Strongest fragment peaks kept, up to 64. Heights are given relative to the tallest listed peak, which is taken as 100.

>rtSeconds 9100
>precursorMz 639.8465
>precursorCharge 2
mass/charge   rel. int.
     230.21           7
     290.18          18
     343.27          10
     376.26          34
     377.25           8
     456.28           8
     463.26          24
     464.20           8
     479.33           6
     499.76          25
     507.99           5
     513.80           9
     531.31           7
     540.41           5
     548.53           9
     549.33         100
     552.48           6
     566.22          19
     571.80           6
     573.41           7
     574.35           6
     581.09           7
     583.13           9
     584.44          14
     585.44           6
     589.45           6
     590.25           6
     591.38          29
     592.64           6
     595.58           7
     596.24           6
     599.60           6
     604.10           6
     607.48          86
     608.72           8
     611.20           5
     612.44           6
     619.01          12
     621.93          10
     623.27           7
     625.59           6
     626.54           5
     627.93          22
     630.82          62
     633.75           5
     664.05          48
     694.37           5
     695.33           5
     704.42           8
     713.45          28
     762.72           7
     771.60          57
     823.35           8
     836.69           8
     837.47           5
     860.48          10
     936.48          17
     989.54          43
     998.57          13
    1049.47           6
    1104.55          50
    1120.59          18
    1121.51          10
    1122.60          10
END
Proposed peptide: [TMT6plex]-LLQEFEDR, confident
Monoisotopic mass: 1277.6819 Da | Error: -2.7 ppm | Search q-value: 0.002 | Cleavage: one end was not made by the enzyme | Stretches of unproven order: none
Peak assignments: y2 at 290.18, b1 at 343.27, b2 at 456.28, y4 at 566.22, b3 at 584.44, b3 13C at 585.44, precursor-H2O(2+) at 630.82, y5 at 695.33, b4 at 713.45, y6 at 823.35, b5 at 860.48, y7 at 936.48, b6 at 989.54, b7 at 1104.55

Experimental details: The sample was sourced from Rattus norvegicus. Proteins were digested with trypsin. Run on Orbitrap Fusion Lumos, fragmented with CID. Fragment m/z values are accurate only to about 0.5.